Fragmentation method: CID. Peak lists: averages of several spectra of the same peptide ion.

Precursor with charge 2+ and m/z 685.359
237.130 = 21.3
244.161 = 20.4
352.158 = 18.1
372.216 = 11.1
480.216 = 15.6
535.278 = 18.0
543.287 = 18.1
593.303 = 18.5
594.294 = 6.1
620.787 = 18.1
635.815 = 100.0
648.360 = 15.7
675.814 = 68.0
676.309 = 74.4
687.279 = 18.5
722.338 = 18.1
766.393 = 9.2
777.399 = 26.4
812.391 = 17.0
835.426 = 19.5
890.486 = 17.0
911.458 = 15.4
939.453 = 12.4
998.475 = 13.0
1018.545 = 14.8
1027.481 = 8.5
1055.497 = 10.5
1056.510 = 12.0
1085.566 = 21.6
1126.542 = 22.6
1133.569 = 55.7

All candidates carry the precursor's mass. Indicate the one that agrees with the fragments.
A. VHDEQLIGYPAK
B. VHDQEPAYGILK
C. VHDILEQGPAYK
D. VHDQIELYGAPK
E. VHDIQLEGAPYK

D, i.e. VHDQIELYGAPK. Matched b and y ions by option: 10 for A, 7 for B, 7 for C, 18 for D and 9 for E.

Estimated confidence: 0.99
Annotated peaks: b2 = 237.130, y2 = 244.161, b3 = 352.158, y4 = 372.216, b4 = 480.216, y5 = 535.278, b5 = 593.303, y11²⁺ = 635.815, y6 = 648.360, b6 = 722.338, y7 = 777.399, b7 = 835.426, y8 = 890.486, b8 = 998.475, y9 = 1018.545, b9 = 1055.497, b9 isotope = 1056.510, b10 = 1126.542, y10 = 1133.569